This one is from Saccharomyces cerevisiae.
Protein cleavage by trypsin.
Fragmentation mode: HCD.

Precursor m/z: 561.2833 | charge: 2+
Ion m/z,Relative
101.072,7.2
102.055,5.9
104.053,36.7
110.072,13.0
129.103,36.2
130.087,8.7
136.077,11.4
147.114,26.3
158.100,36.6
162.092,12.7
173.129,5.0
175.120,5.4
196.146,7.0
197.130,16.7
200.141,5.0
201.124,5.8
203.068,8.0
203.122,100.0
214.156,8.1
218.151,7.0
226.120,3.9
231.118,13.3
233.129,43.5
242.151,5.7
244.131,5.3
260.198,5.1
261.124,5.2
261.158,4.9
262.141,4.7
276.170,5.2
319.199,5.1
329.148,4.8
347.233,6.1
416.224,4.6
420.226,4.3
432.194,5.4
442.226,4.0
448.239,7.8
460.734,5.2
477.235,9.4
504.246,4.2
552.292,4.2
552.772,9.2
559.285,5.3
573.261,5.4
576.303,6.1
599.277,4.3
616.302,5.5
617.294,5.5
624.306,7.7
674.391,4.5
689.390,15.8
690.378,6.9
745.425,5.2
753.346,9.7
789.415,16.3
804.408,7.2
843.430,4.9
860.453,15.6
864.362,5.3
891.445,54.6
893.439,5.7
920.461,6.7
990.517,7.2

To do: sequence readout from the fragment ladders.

The precursor appears at m/z 561.2833 with charge 2+; its neutral mass is 1120.552 Da.

Here is the y series, read from the C-terminus and starting from water plus a proton (19.018):
y1 147.114: +128.096 = K
y3 319.199: +172.085 = a gap consistent with A + T
y4 448.239: +129.040 = E
y5 576.303: +128.064 = Q
y6 689.390: +113.087 = L/I
y7 804.408: +115.018 = D
y8 891.445: +87.037 = S
y9 990.517: +99.072 = V
Remaining mass between the last y ion and MH+: 131.04 = M

Sequence with mass gaps: MVSDLQE<gap 172.085>K. Any L could be I.

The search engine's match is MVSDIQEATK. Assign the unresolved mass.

172.085 = AT (calculated 172.085)
Total: 1120.543 Da calculated, 1120.552 Da from the precursor.

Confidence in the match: firm
Peak assignments: imm. Q (101.072); imm. E (102.055); imm. M (104.053); y1-H2O (129.103); y1-NH3 (130.087); y1 (147.114); int(SD) (203.068); a2 (203.122); int(IQ-CO) (214.156); b2 (231.118); int(IQ) (242.151); y3 (319.199); int(QEA) (329.148); y4 (448.239); prec-NH3(2+) (552.772); y5 (576.303); y6 (689.390); y7 (804.408); y8 (891.445); y9 (990.517)